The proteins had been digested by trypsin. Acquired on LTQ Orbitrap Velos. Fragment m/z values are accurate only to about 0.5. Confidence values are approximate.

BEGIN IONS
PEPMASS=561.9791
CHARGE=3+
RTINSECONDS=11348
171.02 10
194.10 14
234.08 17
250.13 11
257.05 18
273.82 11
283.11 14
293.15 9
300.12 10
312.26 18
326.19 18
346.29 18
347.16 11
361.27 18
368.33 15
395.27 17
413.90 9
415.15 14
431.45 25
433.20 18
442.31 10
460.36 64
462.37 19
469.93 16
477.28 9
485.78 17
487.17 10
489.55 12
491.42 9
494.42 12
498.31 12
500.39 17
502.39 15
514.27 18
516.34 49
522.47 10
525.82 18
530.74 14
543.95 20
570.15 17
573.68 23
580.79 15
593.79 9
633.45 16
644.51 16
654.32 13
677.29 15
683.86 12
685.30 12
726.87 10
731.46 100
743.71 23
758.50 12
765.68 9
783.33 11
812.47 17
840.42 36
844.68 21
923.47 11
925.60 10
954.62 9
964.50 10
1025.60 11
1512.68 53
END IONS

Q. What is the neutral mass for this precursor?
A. With 1.00728 as the proton mass, (m/z − 1.00728) × 3 = 1682.915 Da.

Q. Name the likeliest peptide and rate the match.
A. GIEDVYYLSALLLSK (confident, 99%)

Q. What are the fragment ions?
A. 171.02: b2 | 234.08: y2 | 300.12: b3 | 413.90: y8-H2O++ | 415.15: b4 | 442.31: y4-H2O | 460.36: y4 | 477.28: b8++ | 514.27: b5 | 644.51: y6 | 677.29: b6 | 731.46: y7 | 840.42: b7 | 844.68: y8